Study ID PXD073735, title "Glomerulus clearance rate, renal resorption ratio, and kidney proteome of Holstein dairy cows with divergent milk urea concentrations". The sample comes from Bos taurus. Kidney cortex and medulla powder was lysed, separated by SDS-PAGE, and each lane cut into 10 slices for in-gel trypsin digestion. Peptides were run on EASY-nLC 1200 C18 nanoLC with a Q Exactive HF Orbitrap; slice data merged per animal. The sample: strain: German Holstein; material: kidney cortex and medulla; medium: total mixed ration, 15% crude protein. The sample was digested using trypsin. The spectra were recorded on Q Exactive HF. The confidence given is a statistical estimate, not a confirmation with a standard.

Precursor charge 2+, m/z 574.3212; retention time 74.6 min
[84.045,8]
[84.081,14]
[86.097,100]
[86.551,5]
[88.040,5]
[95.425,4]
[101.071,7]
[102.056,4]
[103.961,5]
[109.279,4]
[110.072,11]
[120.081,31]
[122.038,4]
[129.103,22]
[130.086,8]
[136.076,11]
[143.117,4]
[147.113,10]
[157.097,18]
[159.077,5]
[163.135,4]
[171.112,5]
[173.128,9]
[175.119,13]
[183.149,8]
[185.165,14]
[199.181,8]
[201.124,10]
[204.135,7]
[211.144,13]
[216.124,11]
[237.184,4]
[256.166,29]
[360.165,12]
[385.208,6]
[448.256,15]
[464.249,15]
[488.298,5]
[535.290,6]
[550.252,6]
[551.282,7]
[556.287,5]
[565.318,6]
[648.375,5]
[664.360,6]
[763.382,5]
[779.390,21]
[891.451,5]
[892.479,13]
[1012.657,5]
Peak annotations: 84.081 imm K-NH3; 86.097 imm L/I; 88.040 imm D; 120.081 imm F; 129.103 a2; 130.086 y1-NH3; 147.113 y1; 157.097 b2; 173.128 int. LS-CO; 201.124 int. LS; 204.135 y2; 256.166 b3; 385.208 int. GVID; 464.249 y4; 551.282 y5; 565.318 prec-H2O++; 664.360 y6; 779.390 y7; 892.479 y8
Best candidate: VGVIDLSP(+15.99)FGK
Reliability: 70%
Competing matches: none